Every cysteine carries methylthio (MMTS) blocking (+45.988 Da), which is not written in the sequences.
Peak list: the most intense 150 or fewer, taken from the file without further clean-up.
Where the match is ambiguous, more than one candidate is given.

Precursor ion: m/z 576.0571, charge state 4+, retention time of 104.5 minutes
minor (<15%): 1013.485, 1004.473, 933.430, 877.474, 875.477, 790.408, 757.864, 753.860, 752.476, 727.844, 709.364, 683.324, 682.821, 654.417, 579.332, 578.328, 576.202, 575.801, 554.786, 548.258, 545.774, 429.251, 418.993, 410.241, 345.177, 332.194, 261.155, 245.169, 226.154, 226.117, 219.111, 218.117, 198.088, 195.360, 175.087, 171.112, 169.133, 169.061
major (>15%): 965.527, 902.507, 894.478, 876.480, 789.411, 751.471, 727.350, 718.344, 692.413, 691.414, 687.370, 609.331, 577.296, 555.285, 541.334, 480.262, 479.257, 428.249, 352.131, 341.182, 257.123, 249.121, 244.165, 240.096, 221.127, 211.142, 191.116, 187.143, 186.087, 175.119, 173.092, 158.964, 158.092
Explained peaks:
173.09 → b3++
226.15 → y2-H2O+
244.17 → y2+
245.17 → y2+ 13C
345.18 → b3+
410.24 → y4-H2O+
428.25 → y4+
429.25 → y4+ 13C
541.33 → y5+
548.26 → b10++
654.42 → y6+
682.82 → b13-H2O++
683.32 → b13-H2O++ 13C
718.34 → b14-H2O++
727.35 → b14++
751.47 → y7+
752.48 → y7+ 13C
Assignment: TDKSPNDSLHSISAPPLIPSPK 90%
Precursor mass error: -0.8 ppm
Share of listed intensity explained: 29%
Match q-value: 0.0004
Neutral mass: 2300.199 Da
Order taken from the database: T1-K3, S4-H10, S11-A14, P19-S20, P21-K22

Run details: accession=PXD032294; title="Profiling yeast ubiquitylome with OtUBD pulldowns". Sample from Saccharomyces cerevisiae. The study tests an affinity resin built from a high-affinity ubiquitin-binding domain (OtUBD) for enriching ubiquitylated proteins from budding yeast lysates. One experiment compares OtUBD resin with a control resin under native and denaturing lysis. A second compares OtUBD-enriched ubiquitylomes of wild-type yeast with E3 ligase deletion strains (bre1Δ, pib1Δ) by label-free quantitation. The sample: material: whole cell lysate, affinity pulldown eluate; medium: YPD; time: mid-exponential phase. Enzyme: trypsin. The peptides were measured on Q Exactive.